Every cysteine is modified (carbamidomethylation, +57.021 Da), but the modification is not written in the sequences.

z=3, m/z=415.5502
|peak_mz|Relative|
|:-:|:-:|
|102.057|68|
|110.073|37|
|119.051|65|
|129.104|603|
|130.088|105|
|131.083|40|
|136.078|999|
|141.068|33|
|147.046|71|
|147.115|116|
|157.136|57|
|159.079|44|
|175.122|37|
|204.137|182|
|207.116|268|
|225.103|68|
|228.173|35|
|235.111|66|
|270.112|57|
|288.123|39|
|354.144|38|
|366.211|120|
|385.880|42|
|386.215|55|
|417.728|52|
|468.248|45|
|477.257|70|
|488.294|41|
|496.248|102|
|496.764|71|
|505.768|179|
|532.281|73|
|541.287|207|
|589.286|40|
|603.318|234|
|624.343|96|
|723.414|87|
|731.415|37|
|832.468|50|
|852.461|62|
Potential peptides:
* YAGTEVKYEGK	firm, 99%
Formula: C56H85N13O19 | Calculated monoisotopic mass: 1243.6085 Da | Intensity explained: 79% | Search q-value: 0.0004
Peak identities:
102.057 → Imm-E
129.104 → y1-H2O
130.088 → y1-NH3
131.083 → internal GT-CO
136.078 → Imm-Y
141.068 → internal GT-H2O
147.115 → y1
159.079 → internal GT
204.137 → y2
207.116 → a2
228.173 → internal VK
235.111 → b2
270.112 → internal GTE-H2O
288.123 → internal GTE
417.728 → y7-H2O++
468.248 → y8-H2O++
477.257 → y8++
496.248 → y4
496.764 → y9-H2O++
505.768 → y9++
532.281 → y10-H2O++
541.287 → y10++
624.343 → y5
723.414 → y6
852.461 → y7

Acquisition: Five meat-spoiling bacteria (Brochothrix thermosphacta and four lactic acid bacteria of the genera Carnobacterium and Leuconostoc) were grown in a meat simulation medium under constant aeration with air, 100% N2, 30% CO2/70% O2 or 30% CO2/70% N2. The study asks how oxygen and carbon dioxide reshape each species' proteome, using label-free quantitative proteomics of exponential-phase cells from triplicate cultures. Peptides were generated by digestion with trypsin. Setup: Q Exactive HF-X, HCD.